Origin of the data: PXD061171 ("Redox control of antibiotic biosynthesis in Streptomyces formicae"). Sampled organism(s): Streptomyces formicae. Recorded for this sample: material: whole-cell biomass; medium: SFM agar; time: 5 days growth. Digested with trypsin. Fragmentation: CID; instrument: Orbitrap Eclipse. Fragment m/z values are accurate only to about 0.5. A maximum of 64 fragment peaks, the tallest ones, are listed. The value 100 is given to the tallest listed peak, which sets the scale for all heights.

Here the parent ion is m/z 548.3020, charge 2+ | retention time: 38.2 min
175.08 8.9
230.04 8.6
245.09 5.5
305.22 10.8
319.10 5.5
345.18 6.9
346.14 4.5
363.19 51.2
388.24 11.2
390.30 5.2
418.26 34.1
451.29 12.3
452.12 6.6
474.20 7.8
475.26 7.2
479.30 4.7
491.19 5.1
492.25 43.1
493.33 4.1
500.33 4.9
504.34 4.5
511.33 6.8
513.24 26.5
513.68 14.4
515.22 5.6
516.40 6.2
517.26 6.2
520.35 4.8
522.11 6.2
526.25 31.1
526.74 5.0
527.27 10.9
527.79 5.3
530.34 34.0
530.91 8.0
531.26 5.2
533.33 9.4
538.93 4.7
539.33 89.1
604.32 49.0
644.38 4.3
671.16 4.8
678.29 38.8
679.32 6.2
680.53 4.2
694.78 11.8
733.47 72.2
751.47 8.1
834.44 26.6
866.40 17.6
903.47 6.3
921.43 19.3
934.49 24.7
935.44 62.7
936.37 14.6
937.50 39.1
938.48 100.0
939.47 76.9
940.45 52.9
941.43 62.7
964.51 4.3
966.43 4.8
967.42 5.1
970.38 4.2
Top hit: (+304.21)-IGEETSR
Assignment confidence: 99%
Chemical formula: C39[13C]7H79N11[15N]2O17
Monoisotopic mass: 1094.5892 Da
Mass error: +0.2 ppm
Explained intensity: 38%
Cleavages seen: 5 of 6
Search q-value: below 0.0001
Protein's organism: Streptomyces formicae
Observed mass: 1094.589 Da
Fragment matches:
  175.08 y1
  245.09 y2-NH3
  345.18 y3-H2O
  363.19 y3
  390.30 a1
  418.26 b1
  474.20 y4-H2O
  492.25 y4
  493.33 y4 isotope
  539.33 parent-H2O^2+
  604.32 b3
  678.29 y6
  679.32 y6 isotope
  733.47 b4
  834.44 b5
  903.47 b6-H2O
  921.43 b6